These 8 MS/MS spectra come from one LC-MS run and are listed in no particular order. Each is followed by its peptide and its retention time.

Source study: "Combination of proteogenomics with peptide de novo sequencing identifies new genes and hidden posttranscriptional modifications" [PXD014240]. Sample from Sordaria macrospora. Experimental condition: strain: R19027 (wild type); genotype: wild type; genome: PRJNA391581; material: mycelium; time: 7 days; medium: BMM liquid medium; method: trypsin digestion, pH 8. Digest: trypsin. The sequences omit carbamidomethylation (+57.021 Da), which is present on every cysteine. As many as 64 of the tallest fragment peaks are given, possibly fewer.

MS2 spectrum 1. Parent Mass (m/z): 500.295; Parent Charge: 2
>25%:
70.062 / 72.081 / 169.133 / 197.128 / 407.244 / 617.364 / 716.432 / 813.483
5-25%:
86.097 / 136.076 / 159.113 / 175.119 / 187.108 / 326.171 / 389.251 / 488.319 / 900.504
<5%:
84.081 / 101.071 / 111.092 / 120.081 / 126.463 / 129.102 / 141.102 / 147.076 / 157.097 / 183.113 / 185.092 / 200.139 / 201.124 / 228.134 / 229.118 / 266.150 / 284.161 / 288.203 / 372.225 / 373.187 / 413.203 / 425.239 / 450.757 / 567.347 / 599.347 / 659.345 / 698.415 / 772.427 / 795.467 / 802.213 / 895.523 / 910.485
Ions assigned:
* 175.119 = y1 +R
* 288.203 = y2 +L
* 389.251 = y3 +T
* 488.319 = y4 +V
* 617.364 = y5 +E
* 716.432 = y6 +V
* 813.483 = y7 +P
* 407.244 = y7++
* 450.757 = y8++ +S
* 187.108 = b2 +VS
* 284.161 = b3 +P
* 372.225 = y3-NH3
* 599.347 = y5-H2O
* 698.415 = y6-H2O
* 795.467 = y7-H2O
* 266.150 = b3-H2O
* 159.113 = a2
* 157.097 = internal-SP-CO
* 169.133 = internal-PV-CO
* 183.113 = internal-VT-H2O
* 185.092 = internal-SP
* 197.128 = internal-PV
* 201.124 = internal-VT
* 229.118 = internal-VE
* 326.171 = internal-PVE
* 413.203 = internal-SPVE
* 425.239 = internal-PVEV
* 72.081 = immonium V
* 86.097 = immonium L/I
Suggested sequence: VSPVEVTLR (high)
RT: 38.6 min

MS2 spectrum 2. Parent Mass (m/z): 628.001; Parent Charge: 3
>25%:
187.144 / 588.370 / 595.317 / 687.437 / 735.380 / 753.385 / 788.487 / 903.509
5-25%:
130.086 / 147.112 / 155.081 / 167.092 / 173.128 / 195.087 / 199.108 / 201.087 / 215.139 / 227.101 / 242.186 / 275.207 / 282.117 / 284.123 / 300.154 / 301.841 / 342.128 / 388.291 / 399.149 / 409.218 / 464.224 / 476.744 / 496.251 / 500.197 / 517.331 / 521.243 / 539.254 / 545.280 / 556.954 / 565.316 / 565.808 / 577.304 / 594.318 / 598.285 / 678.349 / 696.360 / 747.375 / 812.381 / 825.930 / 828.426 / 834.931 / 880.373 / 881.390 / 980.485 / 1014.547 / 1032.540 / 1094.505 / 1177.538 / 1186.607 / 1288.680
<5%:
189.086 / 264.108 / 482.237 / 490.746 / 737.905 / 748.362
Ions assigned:
* 147.112 = y1 +K
* 275.207 = y2 +K
* 388.291 = y3 +L
* 517.331 = y4 +E
* 588.370 = y5 +A
* 687.437 = y6 +V
* 788.487 = y7 +T
* 903.509 = y8 +D
* 1032.540 = y9 +E
* 565.316 = y10++ +P
* 594.318 = y17+++
* 215.139 = b2 +TI
* 409.218 = b4 +GH
* 496.251 = b5 +S
* 595.317 = b6 +V
* 696.360 = b7 +T
* 753.385 = b8 +G
* 1094.505 = b11 +PED
* 598.285 = b12++ +T
* 130.086 = y1-NH3
* 1014.547 = y9-H2O
* 825.930 = y16-NH3++
* 577.304 = b6-H2O
* 678.349 = b7-H2O
* 735.380 = b8-H2O
* 1177.538 = b12-H2O
* 187.144 = a2
* 155.081 = internal-GP
* 167.092 = internal-GH-CO
* 195.087 = internal-GH
* 199.108 = internal-PE-CO
* 201.087 = internal-AE
* 227.101 = internal-PE
* 242.186 = internal-LK
* 264.108 = internal-GHS-H2O
* 282.117 = internal-GHS
* 284.123 = internal-GPE
* 300.154 = internal-VAE
* 342.128 = internal-PED
* 399.149 = internal-GPED
Suggested sequence: TIGHSVTGPEDTVAELKK (high)
RT: 28.3 min

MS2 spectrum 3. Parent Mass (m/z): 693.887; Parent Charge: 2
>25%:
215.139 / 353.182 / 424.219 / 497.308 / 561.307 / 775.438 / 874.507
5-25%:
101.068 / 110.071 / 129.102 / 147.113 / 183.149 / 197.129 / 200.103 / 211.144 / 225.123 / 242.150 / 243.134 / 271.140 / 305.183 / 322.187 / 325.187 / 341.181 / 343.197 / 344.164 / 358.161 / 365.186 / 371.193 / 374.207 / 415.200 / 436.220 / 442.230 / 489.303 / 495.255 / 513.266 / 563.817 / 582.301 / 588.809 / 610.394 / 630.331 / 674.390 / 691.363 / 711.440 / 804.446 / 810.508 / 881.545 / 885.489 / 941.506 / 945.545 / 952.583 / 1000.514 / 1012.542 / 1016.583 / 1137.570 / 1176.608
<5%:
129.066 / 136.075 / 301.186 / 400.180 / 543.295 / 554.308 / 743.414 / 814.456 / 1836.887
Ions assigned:
* 147.113 = y1 +K
* 365.186 = y3 +M(+15.99)A
* 561.307 = y5 +PV
* 674.390 = y6 +I
* 775.438 = y7 +T
* 874.507 = y8 +V
* 945.545 = y9 +A
* 1016.583 = y10 +A
* 243.134 = b2 +EI
* 371.193 = b3 +Q
* 442.230 = b4 +A
* 513.266 = b5 +A
* 129.102 = y1-H2O
* 301.186 = y3-CH4SO
* 497.308 = y5-CH4SO
* 610.394 = y6-CH4SO
* 711.440 = y7-CH4SO
* 810.508 = y8-CH4SO
* 881.545 = y9-CH4SO
* 952.583 = y10-CH4SO
* 563.817 = y11-H2O++
* 225.123 = b2-H2O
* 353.182 = b3-H2O
* 424.219 = b4-H2O
* 495.255 = b5-H2O
* 215.139 = a2
* 343.197 = a3
* 183.149 = internal-IP-CO
* 197.129 = internal-PV
* 200.103 = internal-QA
* 211.144 = internal-IP
* 242.150 = internal-IQ
* 271.140 = internal-QAA
* 344.164 = internal-PVM(+15.99)
* 415.200 = internal-PVM(+15.99)A
Suggested sequence: EIQAAVTIPVM(+15.99)AK (high)
RT: 50.7 min

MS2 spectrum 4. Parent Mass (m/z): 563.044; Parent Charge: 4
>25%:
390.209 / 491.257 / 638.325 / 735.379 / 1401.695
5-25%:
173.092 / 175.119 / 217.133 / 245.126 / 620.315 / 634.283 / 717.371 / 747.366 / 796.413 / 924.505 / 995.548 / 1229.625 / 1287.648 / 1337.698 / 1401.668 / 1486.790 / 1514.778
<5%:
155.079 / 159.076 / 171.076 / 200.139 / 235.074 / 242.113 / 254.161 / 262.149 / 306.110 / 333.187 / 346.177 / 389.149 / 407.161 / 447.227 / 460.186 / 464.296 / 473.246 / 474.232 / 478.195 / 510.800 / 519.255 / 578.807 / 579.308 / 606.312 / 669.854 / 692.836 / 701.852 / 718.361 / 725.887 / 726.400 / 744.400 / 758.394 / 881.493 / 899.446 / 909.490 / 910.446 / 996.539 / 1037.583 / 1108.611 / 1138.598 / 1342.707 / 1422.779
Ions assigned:
* 175.119 = y1 +R
* 262.149 = y2 +S
* 333.187 = y3 +A
* 390.209 = y4 +G
* 491.257 = y5 +T
* 638.325 = y6 +F
* 735.379 = y7 +P
* 173.092 = b2 +TA
* 407.161 = b4 +SM(+15.99)
* 478.195 = b5 +A
* 578.807 = b11++
* 1287.648 = b12 +M
* 1401.695 = b13 +N
* 1514.778 = b14 +L
* 245.126 = y2-NH3
* 473.246 = y5-H2O
* 474.232 = y5-NH3
* 620.315 = y6-H2O
* 717.371 = y7-H2O
* 155.079 = b2-H2O
* 242.113 = b3-H2O
* 389.149 = b4-H2O
* 460.186 = b5-H2O
* 1138.598 = b11-H2O
* 1337.698 = b13-CH4SO
* 692.836 = b13-NH3++
* 1486.790 = a14
* 159.076 = internal-AS
* 200.139 = internal-AK
* 235.074 = internal-SM(+15.99)
* 254.161 = internal-PR
* 306.110 = internal-ASM(+15.99)
* 346.177 = internal-PFT
* 464.296 = internal-PRPI
Suggested sequence: TASM(+15.99)AKPRPISMNLPFTGASR (high)
RT: 42.9 min

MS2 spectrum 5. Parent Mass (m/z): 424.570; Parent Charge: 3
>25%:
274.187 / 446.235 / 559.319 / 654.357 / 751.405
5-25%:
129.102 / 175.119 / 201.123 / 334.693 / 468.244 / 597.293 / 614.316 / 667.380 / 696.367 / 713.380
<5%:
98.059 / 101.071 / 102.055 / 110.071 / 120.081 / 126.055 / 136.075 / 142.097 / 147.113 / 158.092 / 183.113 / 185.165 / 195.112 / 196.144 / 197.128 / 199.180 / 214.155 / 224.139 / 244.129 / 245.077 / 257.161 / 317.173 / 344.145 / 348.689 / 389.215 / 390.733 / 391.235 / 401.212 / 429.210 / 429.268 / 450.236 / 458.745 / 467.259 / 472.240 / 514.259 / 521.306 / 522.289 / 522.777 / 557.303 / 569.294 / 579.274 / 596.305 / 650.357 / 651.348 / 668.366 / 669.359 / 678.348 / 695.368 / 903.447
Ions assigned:
* 175.119 = y1 +R
* 274.187 = y2 +V
* 389.215 = y3 +D
* 195.112 = y3++
* 446.235 = y4 +G
* 559.319 = y5 +I
* 614.316 = b5
* 713.380 = b6 +V
* 158.092 = y1-NH3
* 257.161 = y2-NH3
* 429.210 = y4-NH3
* 224.139 = b2-H2O
* 467.259 = b4-H2O
* 468.244 = b4-NH3
* 596.305 = b5-H2O
* 597.293 = b5-NH3
* 695.368 = b6-H2O
* 101.071 = a1
* 214.155 = a2
* 244.129 = internal-KD
* 245.077 = internal-DE
* 344.145 = internal-DEV
* 472.240 = internal-KDEV
* 102.055 = immonium E
Suggested sequence: QLKDEVIGDVR (high)
RT: 26.8 min

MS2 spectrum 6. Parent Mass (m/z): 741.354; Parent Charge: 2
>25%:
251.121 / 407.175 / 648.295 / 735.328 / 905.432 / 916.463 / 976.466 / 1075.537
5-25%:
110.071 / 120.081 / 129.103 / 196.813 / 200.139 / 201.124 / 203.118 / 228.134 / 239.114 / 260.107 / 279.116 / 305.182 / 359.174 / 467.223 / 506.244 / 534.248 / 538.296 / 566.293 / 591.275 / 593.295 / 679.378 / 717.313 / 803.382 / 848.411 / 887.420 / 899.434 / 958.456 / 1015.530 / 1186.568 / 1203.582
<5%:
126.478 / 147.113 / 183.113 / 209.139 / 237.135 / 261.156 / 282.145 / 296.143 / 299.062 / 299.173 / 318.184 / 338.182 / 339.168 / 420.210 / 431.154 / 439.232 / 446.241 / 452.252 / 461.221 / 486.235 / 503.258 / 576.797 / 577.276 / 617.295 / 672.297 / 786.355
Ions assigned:
* 147.113 = y1 +K
* 305.182 = y3 +GT
* 420.210 = y4 +D
* 534.248 = y6 +GG
* 591.275 = y7 +G
* 648.295 = y8 +G
* 735.328 = y9 +S
* 848.411 = y10 +L
* 905.432 = y11 +G
* 976.466 = y12 +A
* 1075.537 = y13 +V
* 279.116 = b2 +FM
* 407.175 = b3 +Q
* 506.244 = b4 +V
* 577.276 = b5 +A
* 129.103 = y1-H2O
* 717.313 = y9-H2O
* 887.420 = y11-H2O
* 958.456 = y12-H2O
* 1186.568 = y14-NH3
* 593.295 = y14-H2O++
* 251.121 = a2
* 183.113 = internal-LS-H2O
* 200.139 = internal-QV-CO
* 201.124 = internal-LS
* 228.134 = internal-QV
* 260.107 = internal-MQ
* 299.173 = internal-QVA
* 359.174 = internal-MQV
* 120.081 = immonium F
Suggested sequence: FMQVAGLSGGGGDGTK (high)
Probable co-eluting peptide: DITHVIWNNQNK, 2+, precursor 741.38. Ions: y2 261.156, b4 467.223, y4 503.258, b5 566.293, y5 617.295, b6 679.378, y6 803.382, y7 916.463, y8 1015.530
RT: 40.7 min

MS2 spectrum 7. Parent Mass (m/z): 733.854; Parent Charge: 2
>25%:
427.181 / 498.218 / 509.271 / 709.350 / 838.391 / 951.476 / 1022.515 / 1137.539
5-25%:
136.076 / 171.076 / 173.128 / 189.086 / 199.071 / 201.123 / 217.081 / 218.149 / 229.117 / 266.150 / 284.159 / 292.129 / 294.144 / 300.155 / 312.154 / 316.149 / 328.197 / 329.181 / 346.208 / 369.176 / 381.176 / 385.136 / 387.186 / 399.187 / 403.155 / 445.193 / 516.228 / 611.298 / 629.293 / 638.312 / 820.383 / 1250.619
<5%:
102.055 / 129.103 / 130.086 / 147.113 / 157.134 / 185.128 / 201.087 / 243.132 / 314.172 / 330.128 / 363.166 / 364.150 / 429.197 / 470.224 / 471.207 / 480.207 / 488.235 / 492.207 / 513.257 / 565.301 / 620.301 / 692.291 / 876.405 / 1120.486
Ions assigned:
* 147.113 = y1 +K
* 218.149 = y2 +A
* 346.208 = y3 +Q
* 509.271 = y4 +Y
* 638.312 = y5 +E
* 709.350 = y6 +A
* 838.391 = y7 +E
* 951.476 = y8 +L
* 1022.515 = y9 +A
* 1137.539 = y10 +D
* 1250.619 = y11 +L
* 217.081 = b2 +ES
* 445.193 = b4 +LD
* 516.228 = b5 +A
* 129.103 = y1-H2O
* 130.086 = y1-NH3
* 201.123 = y2-NH3
* 328.197 = y3-H2O
* 329.181 = y3-NH3
* 620.301 = y5-H2O
* 820.383 = y7-H2O
* 199.071 = b2-H2O
* 312.154 = b3-H2O
* 427.181 = b4-H2O
* 498.218 = b5-H2O
* 611.298 = b6-H2O
* 102.055 = a1
* 189.086 = a2
* 488.235 = a5
* 157.134 = internal-AL-CO
* 185.128 = internal-AL
* 201.087 = internal-EA
* 229.117 = internal-LD
* 243.132 = internal-LE
* 292.129 = internal-YQ
* 300.155 = internal-LDA
* 314.172 = internal-ALE
* 316.149 = internal-SLD
* 330.128 = internal-EAE
* 363.166 = internal-YQA
* 364.150 = internal-AEY
* 387.186 = internal-SLDA
* 429.197 = internal-DALE
* 492.207 = internal-AEYQ
* 136.076 = immonium Y
Suggested sequence: ESLDALEAEYQAK (high)
RT: 48.9 min

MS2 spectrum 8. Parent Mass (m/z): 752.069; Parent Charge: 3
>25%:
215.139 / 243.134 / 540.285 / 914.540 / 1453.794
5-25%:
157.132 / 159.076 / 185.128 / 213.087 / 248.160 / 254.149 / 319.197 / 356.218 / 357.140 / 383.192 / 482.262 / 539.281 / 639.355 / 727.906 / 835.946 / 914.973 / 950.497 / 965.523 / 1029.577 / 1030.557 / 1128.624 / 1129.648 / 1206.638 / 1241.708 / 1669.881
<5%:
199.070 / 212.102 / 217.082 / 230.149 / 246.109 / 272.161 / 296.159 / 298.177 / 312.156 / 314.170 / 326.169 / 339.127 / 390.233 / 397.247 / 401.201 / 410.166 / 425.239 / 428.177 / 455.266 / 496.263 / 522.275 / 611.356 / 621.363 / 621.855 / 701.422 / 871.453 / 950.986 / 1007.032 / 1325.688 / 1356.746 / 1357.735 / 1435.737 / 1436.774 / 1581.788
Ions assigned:
* 248.160 = y2 +TK
* 319.197 = y3 +A
* 390.233 = y4 +A
* 701.422 = y7 +PTL
* 914.540 = y9 +GR
* 1029.577 = y10 +D
* 1128.624 = y11 +V
* 1241.708 = y12 +I
* 621.363 = y12++
* 1356.746 = y13 +D
* 1453.794 = y14 +P
* 1669.881 = y16 +SE
* 243.134 = b2 +LE
* 356.218 = b3 +I
* 230.149 = y2-H2O
* 1436.774 = y14-NH3
* 215.139 = a2
* 157.132 = internal-IA-CO
* 159.076 = internal-AS
* 185.128 = internal-IA
* 199.070 = internal-SE-H2O
* 213.087 = internal-PD
* 217.082 = internal-SE
* 246.109 = internal-SAS
* 254.149 = internal-IAS-H2O
* 272.161 = internal-IAS
* 296.159 = internal-EIA-H2O
* 314.170 = internal-EIA
* 326.169 = internal-PDI
* 401.201 = internal-EIAS
* 425.239 = internal-PDIV
Suggested sequence: LEIASASEPDIVDGRPTLAATK (high)
RT: 53.6 min